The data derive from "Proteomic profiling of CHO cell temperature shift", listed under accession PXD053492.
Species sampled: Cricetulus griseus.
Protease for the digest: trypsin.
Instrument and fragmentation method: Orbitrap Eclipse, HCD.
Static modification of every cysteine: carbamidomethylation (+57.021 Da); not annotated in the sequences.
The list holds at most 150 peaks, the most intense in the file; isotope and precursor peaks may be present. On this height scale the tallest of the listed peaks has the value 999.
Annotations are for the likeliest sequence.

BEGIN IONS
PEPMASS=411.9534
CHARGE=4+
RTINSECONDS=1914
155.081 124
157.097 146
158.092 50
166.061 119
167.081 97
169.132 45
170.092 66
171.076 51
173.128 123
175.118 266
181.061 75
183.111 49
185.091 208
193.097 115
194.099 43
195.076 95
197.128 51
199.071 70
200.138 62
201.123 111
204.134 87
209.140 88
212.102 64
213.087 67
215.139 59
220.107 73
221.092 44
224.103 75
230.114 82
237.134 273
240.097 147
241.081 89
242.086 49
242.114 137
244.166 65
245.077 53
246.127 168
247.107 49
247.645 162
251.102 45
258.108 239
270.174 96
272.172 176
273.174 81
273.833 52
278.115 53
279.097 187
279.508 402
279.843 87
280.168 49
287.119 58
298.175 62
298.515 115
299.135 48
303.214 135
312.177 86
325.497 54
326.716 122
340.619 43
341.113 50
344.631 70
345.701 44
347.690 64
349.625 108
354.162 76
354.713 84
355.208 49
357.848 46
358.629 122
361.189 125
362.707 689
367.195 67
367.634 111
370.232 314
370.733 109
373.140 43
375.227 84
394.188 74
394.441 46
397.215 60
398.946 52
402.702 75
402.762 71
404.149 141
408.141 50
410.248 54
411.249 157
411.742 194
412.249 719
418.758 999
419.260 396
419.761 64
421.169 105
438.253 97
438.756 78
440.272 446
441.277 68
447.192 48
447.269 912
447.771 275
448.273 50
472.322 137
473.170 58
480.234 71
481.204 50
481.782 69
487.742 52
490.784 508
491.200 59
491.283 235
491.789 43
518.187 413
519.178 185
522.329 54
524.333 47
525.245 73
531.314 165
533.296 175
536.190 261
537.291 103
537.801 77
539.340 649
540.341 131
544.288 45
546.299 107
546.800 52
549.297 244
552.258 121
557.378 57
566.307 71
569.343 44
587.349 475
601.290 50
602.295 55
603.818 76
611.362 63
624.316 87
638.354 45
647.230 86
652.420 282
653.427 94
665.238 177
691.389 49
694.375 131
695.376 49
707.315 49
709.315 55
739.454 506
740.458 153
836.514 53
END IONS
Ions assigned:
  303.214 y2
  440.272 y3
  539.340 y4
  270.174 y4++
  652.420 y5
  326.716 y5++
  739.454 y6
  370.232 y6++
  836.514 y7
  418.758 y7++
  279.508 y7+++
  447.269 y8++
  298.515 y8+++
  490.784 y9++
  258.108 b2
  421.169 b3
  665.238 b5
  410.248 y7-NH3++
  481.782 y9-H2O++
  546.299 y10-H2O++
  603.818 y11-H2O++
  240.097 b2-H2O
  241.081 b2-NH3
  518.187 b4-H2O
  647.230 b5-H2O
  230.114 a2
  155.081 internal GP
  157.097 internal PS-CO
  167.081 internal PS-H2O
  173.128 internal SI-CO
  183.111 internal SI-H2O
  185.091 internal PS
  201.123 internal SI
  209.140 internal VH-CO
  224.103 internal SGP-H2O
  237.134 internal VH
  242.114 internal SGP
  245.077 internal DE
  251.102 internal YD-CO
  279.097 internal YD
  298.175 internal PSI
  408.141 internal EYD
  279.843 y7+++ M+1
  370.733 y6++ M+1
  419.260 y7++ M+1
  419.761 y7++ M+2
  441.277 y3 M+1
  447.771 y8++ M+1
  448.273 y8++ M+2
  491.283 y9++ M+1
  491.789 y9++ M+2
  540.341 y4 M+1
  546.800 y10-H2O++ M+1
  653.427 y5 M+1
  740.458 y6 M+1
Peptide: QEYDESGPSIVHRK
Confidence in the match: secure, 99%
Modifications: none
Precursor mass error: -3.6 ppm
Explained intensity: 53%
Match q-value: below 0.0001
Precursor neutral mass: 1643.784 Da